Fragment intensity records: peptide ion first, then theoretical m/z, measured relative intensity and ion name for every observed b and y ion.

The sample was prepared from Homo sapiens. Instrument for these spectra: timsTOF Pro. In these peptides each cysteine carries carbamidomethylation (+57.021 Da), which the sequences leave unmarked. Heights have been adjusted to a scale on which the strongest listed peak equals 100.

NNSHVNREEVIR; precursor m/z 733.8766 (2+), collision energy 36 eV
229.093 <17.5> = b2
288.203 <100.0> = y2
387.271 <71.9> = y3
453.184 <87.7> = b4
516.314 <22.8> = y4
552.253 <87.7> = b5
645.357 <17.5> = y5
666.295 <96.5> = b6
951.439 <19.3> = b8
1080.482 <75.4> = b9

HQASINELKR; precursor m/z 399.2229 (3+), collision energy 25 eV
212.601 <23.6> = b4^2
266.125 <48.1> = b2
303.214 <36.7> = y2
337.162 <22.9> = b3
416.298 <57.6> = y3
424.194 <100.0> = b4
430.253 <11.5> = y7^2
537.278 <19.2> = b5
545.341 <70.0> = y4
651.321 <10.1> = b6
659.383 <55.2> = y5
772.468 <16.8> = y6
780.363 <22.9> = b7
859.500 <5.1> = y7

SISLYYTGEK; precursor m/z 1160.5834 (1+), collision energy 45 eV
288.155 <76.1> = b3
434.225 <40.3> = y4
564.303 <16.4> = b5
960.467 <100.0> = y8
1014.478 <38.8> = b9

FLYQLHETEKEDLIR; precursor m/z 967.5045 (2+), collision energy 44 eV
261.160 <74.7> = b2
401.287 <18.3> = y3
424.223 <73.2> = b3
516.314 <100.0> = y4
552.282 <29.6> = b4
645.357 <38.0> = y5
665.366 <70.4> = b5
773.452 <53.5> = y6
802.425 <85.9> = b6
902.494 <50.7> = y7
931.467 <39.4> = b7
1003.542 <31.0> = y8
1132.584 <14.1> = y9
1161.557 <32.4> = b9
1269.643 <60.5> = y10
1382.727 <94.4> = y11

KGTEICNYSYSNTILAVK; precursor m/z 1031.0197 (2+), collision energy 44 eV
416.214 <88.9> = b4
430.302 <74.1> = y4
529.298 <44.4> = b5
758.477 <66.7> = y7
966.435 <18.5> = b8
1008.572 <37.0> = y9
1216.530 <40.7> = b10
1303.562 <100.0> = b11
1532.741 <72.2> = y13

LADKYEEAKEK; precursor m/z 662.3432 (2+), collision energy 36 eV
404.250 <69.3> = y3
475.287 <96.0> = y4
591.314 <100.0> = b5
604.330 <44.0> = y5
733.373 <13.3> = y6
849.399 <42.7> = b7
896.436 <29.3> = y7
1139.558 <18.7> = y9
1210.595 <60.0> = y10

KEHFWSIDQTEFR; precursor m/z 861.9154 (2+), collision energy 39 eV
322.187 <29.8> = y2
395.204 <96.4> = b3
451.230 <63.1> = y3
542.272 <100.0> = b4
552.278 <60.7> = y4
680.336 <84.5> = y5
728.352 <97.6> = b5
795.363 <13.1> = y6
815.383 <72.6> = b6
908.447 <32.2> = y7
928.468 <46.4> = b7
995.479 <88.1> = y8
1043.495 <52.4> = b8
1181.559 <33.3> = y9
1328.627 <14.3> = y10

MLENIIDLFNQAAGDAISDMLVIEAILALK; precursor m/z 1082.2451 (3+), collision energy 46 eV
260.197 <35.2> = y2
374.174 <29.6> = b3
488.217 <15.5> = b4
557.402 <31.0> = y5
601.301 <32.4> = b5
714.385 <71.8> = b6
757.482 <49.3> = y7
764.955 <42.3> = y14^2
829.412 <57.8> = b7
942.496 <97.2> = b8
969.634 <100.0> = y9
1213.759 <15.5> = y11

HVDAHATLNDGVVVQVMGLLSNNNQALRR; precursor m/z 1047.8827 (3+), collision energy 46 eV
352.162 <14.9> = b3
423.199 <37.6> = b4
560.258 <79.2> = b5
566.263 <39.6> = b11^2
593.326 <39.6> = y10^2
631.295 <41.6> = b6
665.331 <60.4> = b13^2
732.342 <34.6> = b7
757.443 <51.5> = y6
778.894 <100.0> = b15^2
845.426 <24.8> = b8
906.997 <67.3> = y16^2
922.460 <59.4> = b18^2
1035.544 <35.6> = b20^2
1149.111 <10.9> = y21^2
1205.653 <9.9> = y22^2
1256.177 <50.5> = y23^2
1291.695 <39.6> = y24^2
1329.655 <21.8> = b13
1484.265 <46.5> = b28^2
1556.782 <12.9> = b15

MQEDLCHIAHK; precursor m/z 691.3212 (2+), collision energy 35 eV
260.106 <21.4> = b2
284.172 <67.9> = y2
355.209 <58.9> = y3
389.149 <55.4> = b3
468.293 <48.2> = y4
504.176 <76.8> = b4
605.352 <100.0> = y5
765.382 <100.0> = y6
878.466 <51.8> = y7
993.493 <66.1> = y8
1122.536 <17.9> = y9
1250.595 <17.9> = y10

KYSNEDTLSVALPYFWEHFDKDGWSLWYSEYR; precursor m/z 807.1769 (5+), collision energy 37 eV
338.182 <32.9> = y2
419.682 <28.0> = b7^2
467.225 <10.6> = y3
476.225 <27.5> = b8^2
493.241 <12.1> = b4
519.741 <27.5> = b9^2
554.257 <28.0> = y4
569.275 <25.6> = b10^2
604.793 <13.0> = b11^2
622.283 <29.0> = b5
645.301 <4.8> = y9^2
661.335 <23.2> = b12^2
717.320 <83.1> = y5
737.310 <30.4> = b6
795.373 <6.3> = y12^2
838.358 <100.0> = b7
903.400 <31.4> = y6
926.420 <20.8> = y14^2
951.442 <20.3> = b8
994.950 <27.1> = y15^2
1016.484 <15.9> = y7
1022.489 <5.3> = b17^2
1038.474 <5.3> = b9
1103.516 <15.9> = y8
1137.542 <34.8> = b10
1152.511 <10.6> = y17^2
1208.579 <26.6> = b11
1226.045 <4.8> = y18^2
1307.577 <4.8> = y19^2
1356.103 <5.3> = y20^2
1412.645 <13.5> = y21^2

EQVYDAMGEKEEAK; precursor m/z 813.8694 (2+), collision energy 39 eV
218.150 <95.0> = y2
258.108 <72.5> = b2
347.193 <86.2> = y3
357.177 <81.2> = b3
476.235 <68.8> = y4
520.240 <50.0> = b4
604.330 <73.7> = y5
635.267 <65.0> = b5
706.304 <16.2> = b6
733.373 <93.8> = y6
790.394 <100.0> = y7
837.345 <98.7> = b7
894.366 <63.8> = b8
921.435 <70.0> = y8
992.472 <57.5> = y9
1023.409 <35.0> = b9
1107.499 <53.8> = y10
1270.562 <68.8> = y11
1369.630 <46.2> = y12
1409.589 <12.5> = b12
1480.626 <31.2> = b13

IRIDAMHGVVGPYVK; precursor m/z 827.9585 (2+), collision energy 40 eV
246.181 <77.0> = y2
409.245 <40.5> = y3
498.303 <39.7> = b4
506.297 <74.6> = y4
563.319 <100.0> = y5
569.341 <34.9> = b5
662.387 <23.8> = y6
700.381 <38.1> = b6
761.456 <17.5> = y7
818.477 <40.5> = y8
837.440 <61.1> = b7
894.461 <43.7> = b8
955.536 <40.5> = y9
993.530 <26.2> = b9
1086.576 <9.5> = y10
1092.598 <42.8> = b10
1149.620 <18.2> = b11
1157.614 <48.4> = y11